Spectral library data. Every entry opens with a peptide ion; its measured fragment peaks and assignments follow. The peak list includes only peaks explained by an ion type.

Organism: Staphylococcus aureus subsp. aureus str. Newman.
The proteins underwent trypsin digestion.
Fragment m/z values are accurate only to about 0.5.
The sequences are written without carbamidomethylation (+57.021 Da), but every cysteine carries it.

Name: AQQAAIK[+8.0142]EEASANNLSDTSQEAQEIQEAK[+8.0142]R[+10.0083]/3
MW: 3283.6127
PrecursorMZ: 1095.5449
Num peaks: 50
392.34 7 y3
470.34 14 b5
521.45 6 y4
546.10 5 y9++
566.34 6 b6-NH3
583.43 5 b6
631.50 5 y5-H2O
649.41 19 y5
762.55 31 y6
763.63 7 y6 isotope
768.36 30 y13++
774.72 12 b15++
826.08 12 y14++
848.56 10 b8
849.57 7 b8 isotope
869.75 14 y15++
891.64 24 y7
892.61 11 y7 isotope
926.35 10 y16++ or b18++
960.59 12 b9-NH3 or b19-H2O++
977.60 8 b9
983.42 16 y17++
1019.69 30 y8
1029.38 21 y28+++
1048.63 18 b10
1075.93 25 y19++
1119.10 18 y20++
1154.95 24 y21++
1206.66 7 b12
1210.36 10 y22-H2O++
1219.47 50 y22++
1284.00 46 y23++
1347.85 11 y11
1348.85 11 y11 isotope
1352.00 100 y24++
1408.58 37 y25++
1434.93 22 y12 or b14
1444.22 48 y26++
1479.72 23 y27++
1518.94 8 y13-NH3
1535.65 38 y13
1536.59 10 y13 isotope
1543.74 20 y28++
1548.00 6 b15
1650.95 5 y14
1720.87 7 y15-NH3
1738.17 15 y15
1749.81 14 b17
1750.93 16 b17 isotope
1920.06 5 b19-H2O
Chance of being right: 0.99

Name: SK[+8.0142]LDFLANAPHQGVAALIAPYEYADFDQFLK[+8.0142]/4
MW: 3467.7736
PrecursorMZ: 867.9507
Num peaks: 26
543.39 3 y4
642.51 11 y10++
658.52 4 y5
772.60 50 y12++ or b22+++
808.31 16 y13++
815.18 17 b16++
826.95 20 b23+++
850.59 18 b24+++
871.78 12 b17++
920.56 22 y7
928.41 47 b18++
954.91 13 b19-H2O++
963.64 100 b19++
991.62 10 y8
1019.24 15 b28+++
1068.23 16 b29+++
1093.72 7 b21++
1105.90 32 b30+++
1154.77 9 y9
1155.59 4 y9 isotope
1158.46 21 b22++
1265.59 3 y10-H2O
1283.87 2 y10
1333.07 3 b25++
1543.82 10 y12
1544.94 7 y12 isotope
Chance of being right: 0.99